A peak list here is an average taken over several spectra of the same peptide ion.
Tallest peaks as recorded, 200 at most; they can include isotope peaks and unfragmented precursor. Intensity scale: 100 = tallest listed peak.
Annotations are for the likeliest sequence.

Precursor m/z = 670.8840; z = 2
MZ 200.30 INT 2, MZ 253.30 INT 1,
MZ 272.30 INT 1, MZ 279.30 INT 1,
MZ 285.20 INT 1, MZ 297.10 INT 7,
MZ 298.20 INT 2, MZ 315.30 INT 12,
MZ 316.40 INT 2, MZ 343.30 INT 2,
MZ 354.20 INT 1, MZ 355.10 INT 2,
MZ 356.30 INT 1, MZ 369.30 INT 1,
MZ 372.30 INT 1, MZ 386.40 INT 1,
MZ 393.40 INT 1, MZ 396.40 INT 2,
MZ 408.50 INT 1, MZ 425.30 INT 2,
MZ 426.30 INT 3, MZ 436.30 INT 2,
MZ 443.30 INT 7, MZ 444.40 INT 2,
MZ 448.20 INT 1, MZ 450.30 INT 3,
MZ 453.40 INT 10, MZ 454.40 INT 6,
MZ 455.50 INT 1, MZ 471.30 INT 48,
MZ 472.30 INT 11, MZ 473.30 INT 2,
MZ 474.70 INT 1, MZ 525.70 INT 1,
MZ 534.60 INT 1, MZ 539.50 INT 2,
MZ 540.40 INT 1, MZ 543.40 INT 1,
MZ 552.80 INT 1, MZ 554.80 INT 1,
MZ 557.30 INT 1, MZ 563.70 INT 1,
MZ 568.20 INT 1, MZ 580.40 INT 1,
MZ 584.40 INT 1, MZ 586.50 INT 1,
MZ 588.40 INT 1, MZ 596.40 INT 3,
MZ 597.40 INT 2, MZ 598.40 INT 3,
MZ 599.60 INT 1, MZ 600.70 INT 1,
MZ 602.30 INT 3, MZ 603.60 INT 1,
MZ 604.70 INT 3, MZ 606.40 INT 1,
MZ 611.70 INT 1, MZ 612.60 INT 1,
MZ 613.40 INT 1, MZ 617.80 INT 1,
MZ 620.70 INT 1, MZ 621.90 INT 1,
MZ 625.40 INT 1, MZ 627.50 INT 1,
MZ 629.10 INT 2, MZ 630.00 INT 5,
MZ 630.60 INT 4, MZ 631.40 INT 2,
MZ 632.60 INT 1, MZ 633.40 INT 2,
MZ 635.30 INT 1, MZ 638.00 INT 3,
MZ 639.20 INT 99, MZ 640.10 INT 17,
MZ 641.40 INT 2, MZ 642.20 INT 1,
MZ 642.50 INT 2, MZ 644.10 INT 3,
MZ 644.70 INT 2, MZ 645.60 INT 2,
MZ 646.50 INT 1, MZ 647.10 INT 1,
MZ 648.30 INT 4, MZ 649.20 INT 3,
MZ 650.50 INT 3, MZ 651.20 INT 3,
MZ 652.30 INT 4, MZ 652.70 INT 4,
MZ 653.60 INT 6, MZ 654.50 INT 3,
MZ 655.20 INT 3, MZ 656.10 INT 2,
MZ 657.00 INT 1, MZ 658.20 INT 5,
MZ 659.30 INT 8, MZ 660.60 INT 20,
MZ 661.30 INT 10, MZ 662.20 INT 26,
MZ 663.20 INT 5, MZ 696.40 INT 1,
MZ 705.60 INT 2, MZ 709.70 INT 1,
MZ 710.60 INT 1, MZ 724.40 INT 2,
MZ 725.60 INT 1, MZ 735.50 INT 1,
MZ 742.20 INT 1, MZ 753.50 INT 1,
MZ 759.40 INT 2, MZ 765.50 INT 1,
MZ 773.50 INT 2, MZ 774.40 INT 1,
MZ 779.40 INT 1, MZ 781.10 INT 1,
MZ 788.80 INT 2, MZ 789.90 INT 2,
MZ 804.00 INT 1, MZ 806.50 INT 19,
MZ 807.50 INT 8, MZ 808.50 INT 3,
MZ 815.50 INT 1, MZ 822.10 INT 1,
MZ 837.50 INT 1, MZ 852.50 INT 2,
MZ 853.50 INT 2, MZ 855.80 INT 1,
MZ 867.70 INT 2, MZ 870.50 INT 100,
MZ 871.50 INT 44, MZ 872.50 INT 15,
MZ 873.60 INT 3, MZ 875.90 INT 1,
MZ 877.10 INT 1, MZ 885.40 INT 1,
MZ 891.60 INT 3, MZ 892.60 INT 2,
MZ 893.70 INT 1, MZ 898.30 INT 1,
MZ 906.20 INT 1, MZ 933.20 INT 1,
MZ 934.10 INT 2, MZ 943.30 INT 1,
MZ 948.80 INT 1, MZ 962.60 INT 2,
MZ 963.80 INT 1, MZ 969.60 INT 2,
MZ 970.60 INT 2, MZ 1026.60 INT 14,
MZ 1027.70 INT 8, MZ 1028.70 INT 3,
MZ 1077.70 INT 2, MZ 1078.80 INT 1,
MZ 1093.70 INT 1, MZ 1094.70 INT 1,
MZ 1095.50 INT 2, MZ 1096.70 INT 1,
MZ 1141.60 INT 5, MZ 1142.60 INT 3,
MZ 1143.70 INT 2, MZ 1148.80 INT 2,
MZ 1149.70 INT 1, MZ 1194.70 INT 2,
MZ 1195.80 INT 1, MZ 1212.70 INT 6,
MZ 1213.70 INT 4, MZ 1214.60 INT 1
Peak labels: 200.30 b2, 297.10 b3-H2O, 315.30 b3, 443.30 a5, 450.30 y4, 453.40 b5-H2O, 471.30 b5, 472.30 b5 isotope, 660.60 y6, 662.20 prec-H2O 2+, 773.50 y7, 774.40 y7 isotope, 852.50 y8-H2O, 870.50 y8, 871.50 y8 isotope, 891.60 b9, 892.60 b9 isotope, 969.60 y9, 970.60 y9 isotope, 1026.60 y10, 1027.70 y10 isotope, 1141.60 y11, 1142.60 y11 isotope, 1212.70 y12, 1213.70 y12 isotope
Ranking:
1. KADGVPLPIGM(+15.99)VK (99%)
Modified residues: oxidation on M11; Monoisotopic mass: 1339.7534 Da; Source protein: Intercellular adhesion molecule 1 (Icam1, Q00238); Location: 445-457; Taxon: Rattus norvegicus

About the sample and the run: This sample is of Rattus norvegicus origin. Ion dissociation was performed by CID. Expect fragment mass errors of up to 0.5 m/z.